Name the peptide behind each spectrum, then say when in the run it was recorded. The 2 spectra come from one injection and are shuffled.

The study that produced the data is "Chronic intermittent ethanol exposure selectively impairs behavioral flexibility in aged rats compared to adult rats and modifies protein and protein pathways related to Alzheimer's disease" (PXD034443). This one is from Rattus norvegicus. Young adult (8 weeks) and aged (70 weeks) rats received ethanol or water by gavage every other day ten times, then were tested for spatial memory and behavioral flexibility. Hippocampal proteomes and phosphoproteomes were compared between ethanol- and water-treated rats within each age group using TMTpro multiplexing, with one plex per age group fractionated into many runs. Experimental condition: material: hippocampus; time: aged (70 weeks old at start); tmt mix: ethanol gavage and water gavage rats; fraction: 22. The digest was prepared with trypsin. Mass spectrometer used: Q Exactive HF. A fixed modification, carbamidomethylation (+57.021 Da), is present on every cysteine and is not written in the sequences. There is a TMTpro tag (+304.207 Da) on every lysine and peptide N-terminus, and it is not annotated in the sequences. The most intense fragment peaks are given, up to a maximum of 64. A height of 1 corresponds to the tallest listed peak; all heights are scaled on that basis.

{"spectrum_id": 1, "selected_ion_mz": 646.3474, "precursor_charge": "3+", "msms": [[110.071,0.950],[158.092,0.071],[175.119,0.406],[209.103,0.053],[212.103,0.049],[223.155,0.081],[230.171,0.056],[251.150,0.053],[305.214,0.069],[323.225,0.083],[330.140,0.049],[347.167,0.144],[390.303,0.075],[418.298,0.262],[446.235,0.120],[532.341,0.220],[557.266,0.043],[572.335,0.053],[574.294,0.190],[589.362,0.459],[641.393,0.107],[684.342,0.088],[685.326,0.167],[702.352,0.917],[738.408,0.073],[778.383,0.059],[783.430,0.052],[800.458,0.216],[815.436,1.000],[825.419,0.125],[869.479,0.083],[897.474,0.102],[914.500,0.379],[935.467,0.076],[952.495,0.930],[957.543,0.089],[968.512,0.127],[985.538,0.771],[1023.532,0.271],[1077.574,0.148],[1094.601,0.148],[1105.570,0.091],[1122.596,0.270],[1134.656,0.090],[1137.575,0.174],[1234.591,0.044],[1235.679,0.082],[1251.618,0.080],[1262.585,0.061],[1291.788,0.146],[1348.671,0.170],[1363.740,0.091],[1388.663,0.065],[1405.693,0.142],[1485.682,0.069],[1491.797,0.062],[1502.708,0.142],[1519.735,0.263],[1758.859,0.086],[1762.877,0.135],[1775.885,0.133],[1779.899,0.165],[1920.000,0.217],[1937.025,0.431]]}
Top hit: INGPNNAHIQQVGDR
Confidence: 99%
Other possibilities: -
Peak labels: y1+ = 175.119, y3+ = 347.167, y4+ = 446.235, y5+ = 574.294, y6+ = 702.352, y7+ = 815.436, y8+ = 952.495, y9+ = 1023.532, y10+ = 1137.575, y11+ = 1251.618, y12+ = 1348.671, y13+ = 1405.693, y14+ = 1519.735, b1+ = 418.298, b2+ = 532.341, b3+ = 589.362, b5+ = 800.458, b6+ = 914.500, b7+ = 985.538, b8+ = 1122.596, b9+ = 1235.679, b10+ = 1363.740, b11+ = 1491.797, y1-NH3+ = 158.092, y3-NH3+ = 330.140, y5-NH3+ = 557.266, y6-H2O+ = 684.342, y6-NH3+ = 685.326, y8-NH3+ = 935.467, y11-NH3+ = 1234.591, y13-NH3+ = 1388.663, y14-NH3+ = 1502.708, b3-NH3+ = 572.335, b5-NH3+ = 783.430, b6-NH3+ = 897.474, b7-NH3+ = 968.512, b8-NH3+ = 1105.570, a1+ = 390.303, a7+ = 957.543, a8+ = 1094.601, precursor+ = 1937.025, internal AH = 209.103, internal PN = 212.103, internal HI-CO = 223.155, internal HI = 251.150, immonium H = 110.071, cleaved tag = 305.214
RT: 32.9 min

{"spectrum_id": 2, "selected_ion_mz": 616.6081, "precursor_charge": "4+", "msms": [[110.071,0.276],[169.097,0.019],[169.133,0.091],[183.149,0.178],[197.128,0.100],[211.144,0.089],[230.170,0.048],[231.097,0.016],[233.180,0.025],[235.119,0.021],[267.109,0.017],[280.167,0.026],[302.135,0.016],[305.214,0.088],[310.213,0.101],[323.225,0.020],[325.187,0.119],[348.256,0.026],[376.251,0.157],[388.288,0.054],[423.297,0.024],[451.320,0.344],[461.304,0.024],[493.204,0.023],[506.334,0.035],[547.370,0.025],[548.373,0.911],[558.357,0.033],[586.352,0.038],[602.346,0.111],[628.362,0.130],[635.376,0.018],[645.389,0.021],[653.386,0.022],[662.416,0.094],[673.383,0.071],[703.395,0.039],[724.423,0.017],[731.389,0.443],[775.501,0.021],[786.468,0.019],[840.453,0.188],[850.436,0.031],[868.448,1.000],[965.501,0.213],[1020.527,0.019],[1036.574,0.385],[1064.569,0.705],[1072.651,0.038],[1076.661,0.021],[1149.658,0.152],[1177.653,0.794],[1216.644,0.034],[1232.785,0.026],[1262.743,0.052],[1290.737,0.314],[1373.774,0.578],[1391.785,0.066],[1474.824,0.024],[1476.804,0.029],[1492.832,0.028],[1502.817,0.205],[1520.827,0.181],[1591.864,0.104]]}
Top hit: APEEHPVLLTEAPLNPK
Confidence: 99%
Other possibilities: -
Peak labels: y1+ = 451.320, y2+ = 548.373, y3+ = 662.416, y4+ = 775.501, b1+ = 376.251, b3+ = 602.346, b4+ = 731.389, b5+ = 868.448, b6+ = 965.501, b7+ = 1064.569, b8+ = 1177.653, b9+ = 1290.737, b10+ = 1391.785, b11+ = 1520.827, b12+ = 1591.864, y3-NH3+ = 645.389, y9-NH3++ = 635.376, b5-H2O+ = 850.436, b10-H2O+ = 1373.774, b11-H2O+ = 1502.817, a1+ = 348.256, a4+ = 703.395, a5+ = 840.453, a7+ = 1036.574, a8+ = 1149.658, a9+ = 1262.743, a11+ = 1492.832, internal AP = 169.097, internal PV-CO = 169.133, internal PL-CO = 183.149, internal PV = 197.128, internal PL = 211.144, internal TE = 231.097, internal HP = 235.119, internal EH = 267.109, internal TEA = 302.135, internal PVL = 310.213, internal PLN = 325.187, internal PVLL = 423.297, internal PEEH = 493.204, internal PVLLTE = 653.386, immonium H = 110.071, cleaved tag = 305.214
RT: 65.8 min